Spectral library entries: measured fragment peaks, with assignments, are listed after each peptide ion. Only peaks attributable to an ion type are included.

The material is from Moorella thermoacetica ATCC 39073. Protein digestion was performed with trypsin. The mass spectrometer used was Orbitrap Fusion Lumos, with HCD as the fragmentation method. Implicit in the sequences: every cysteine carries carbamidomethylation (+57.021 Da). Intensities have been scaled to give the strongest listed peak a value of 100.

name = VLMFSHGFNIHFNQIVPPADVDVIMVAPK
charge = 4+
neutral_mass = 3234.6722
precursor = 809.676
m/z,Height %,ion
110.072,8,imm H
129.103,5,y1-H2O
147.113,7,y1
185.165,13,a2
187.108,9,internal DV-CO
213.160,14,b2
215.102,5,internal DV
226.155,8,y2-H2O
244.166,46,y2
266.150,9,internal PPA
284.125,10,internal PAD
315.203,22,y3
328.187,5,internal DVI
344.201,9,b3
381.177,46,internal PPAD
414.271,6,y4
459.228,6,internal DVIM
480.247,8,internal PPADV
498.217,6,internal PADVD
545.312,15,y5
595.272,42,internal PPADVD
627.841,8,y12(2+)
642.323,13,b11(2+)
658.397,23,y6
676.369,66,y13(2+)
715.858,9,b12(2+)
757.466,11,y7
772.383,6,b7
772.876,26,b13(2+)
828.397,12,b14-NH3(2+)
836.907,100,b14(2+)
872.490,25,y8
884.939,6,b15-NH3(2+)
893.448,51,b15(2+)
934.469,5,b16-NH3(2+)
942.983,33,b16(2+)
971.555,8,y9
1033.498,7,b9
1086.588,8,y10
1146.579,16,b10
1157.623,7,y11
1254.680,12,y12
1283.630,9,b11
1351.724,19,y13
1884.970,10,b16
Confidence: very strong

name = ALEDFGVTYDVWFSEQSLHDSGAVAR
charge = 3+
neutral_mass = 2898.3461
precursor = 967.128
m/z,Height %,ion
110.072,31,imm H
120.081,35,imm F
136.076,16,imm Y
157.134,100,a2
159.092,28,imm W
175.119,29,y1
185.129,55,b2
215.139,10,internal LE-CO
217.080,10,internal SE
227.067,12,internal ED-H2O
235.107,12,internal FS
243.134,14,internal LE
245.076,15,internal ED
246.157,11,y2
258.146,11,internal GVT
263.103,11,internal DF
320.125,25,internal DFG
338.182,10,internal SLH
358.161,21,internal LED
374.134,14,internal EDF-H2O
380.146,62,internal TYD
392.145,10,internal EDF
401.180,12,internal DVW
429.197,23,b4
479.215,22,internal VTYD
560.317,88,y6
633.294,11,b6
675.344,47,y7
678.830,18,y13(2+)
752.364,29,y14(2+)
812.401,68,y8
845.403,29,y15(2+)
894.935,12,y16(2+)
925.486,28,y9
952.451,12,y17(2+)
1012.515,59,y10
1084.506,18,y19(2+)
1123.560,12,y11-NH3
1140.574,36,y11
1269.626,30,y12
1356.652,89,y13
1503.721,71,y14
1689.796,50,y15
Confidence: very strong

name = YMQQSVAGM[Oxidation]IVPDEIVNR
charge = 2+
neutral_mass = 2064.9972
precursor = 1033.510
m/z,Height %,ion
136.076,11,imm Y
175.119,15,y1
257.125,15,internal QQ
260.108,12,internal MQ
267.117,15,a2
289.163,7,y2
295.113,8,b2
342.127,8,internal PDE
388.168,12,internal MQQ
388.228,8,y3
423.172,12,b3
501.317,18,y4
630.357,42,y5
825.406,5,y7-NH3
842.437,100,y7
941.506,36,y8
1054.592,18,y9
1137.626,9,y10-CH4SO
1194.645,49,y11-CH4SO
1201.625,8,y10
1258.642,20,y11
1265.683,61,y12-CH4SO
1329.687,24,y12
1364.754,12,y13-CH4SO
1451.793,19,y14-CH4SO
1515.773,10,y14
Confidence: very strong

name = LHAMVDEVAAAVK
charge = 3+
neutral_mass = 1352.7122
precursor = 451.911
m/z,Height %,ion
110.072,10,imm H
129.103,22,y1-H2O
130.087,13,y1-NH3
147.113,27,y1
214.119,31,internal AAA
246.181,23,y2
251.150,39,b2
313.188,16,internal VAAA
317.219,25,y3
322.187,56,b3
388.256,34,y4
443.211,53,internal VDEV
459.293,100,y5
552.298,25,b5
558.361,30,y6
667.324,32,b6
768.372,10,a7
796.366,55,b7
Confidence: very strong